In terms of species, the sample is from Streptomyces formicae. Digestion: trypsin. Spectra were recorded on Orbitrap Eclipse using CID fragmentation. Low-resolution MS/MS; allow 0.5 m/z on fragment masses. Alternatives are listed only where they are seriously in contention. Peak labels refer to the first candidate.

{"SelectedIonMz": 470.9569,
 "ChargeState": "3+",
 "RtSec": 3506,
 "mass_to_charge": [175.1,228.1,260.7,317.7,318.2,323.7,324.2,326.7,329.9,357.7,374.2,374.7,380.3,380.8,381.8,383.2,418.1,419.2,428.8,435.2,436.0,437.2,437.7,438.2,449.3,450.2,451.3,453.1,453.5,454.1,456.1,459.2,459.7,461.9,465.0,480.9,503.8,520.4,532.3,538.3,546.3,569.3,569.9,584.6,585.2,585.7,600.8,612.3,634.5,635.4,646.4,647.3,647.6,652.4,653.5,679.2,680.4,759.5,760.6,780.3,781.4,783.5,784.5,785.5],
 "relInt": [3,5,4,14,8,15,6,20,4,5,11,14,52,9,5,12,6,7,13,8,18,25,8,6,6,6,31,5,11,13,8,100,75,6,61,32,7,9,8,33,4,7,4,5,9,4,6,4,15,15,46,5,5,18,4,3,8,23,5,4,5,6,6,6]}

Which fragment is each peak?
{"451.3": "y(1)", "538.3": "y(2)", "652.4": "y(3)", "326.7": "y(3)^2+", "383.2": "y(4)^2+", "419.2": "b(1)", "532.3": "b(2)", "646.4": "b(3)", "323.7": "b(3)^2+", "759.5": "b(4)", "380.3": "b(4)^2+", "437.2": "b(5)^2+", "480.9": "b(6)^2+", "520.4": "y(2)-H2O", "374.2": "y(4)-H2O^2+", "465.0": "precursor-H2O^3+", "647.3": "b(3) iso1", "653.5": "y(3) iso1", "760.6": "b(4) iso1"}

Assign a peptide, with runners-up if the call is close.
[+304.2071]-NLNLNSK[+304.2071]
How sure: confident

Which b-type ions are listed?
b1, b2, b3, b4, b5 and b6.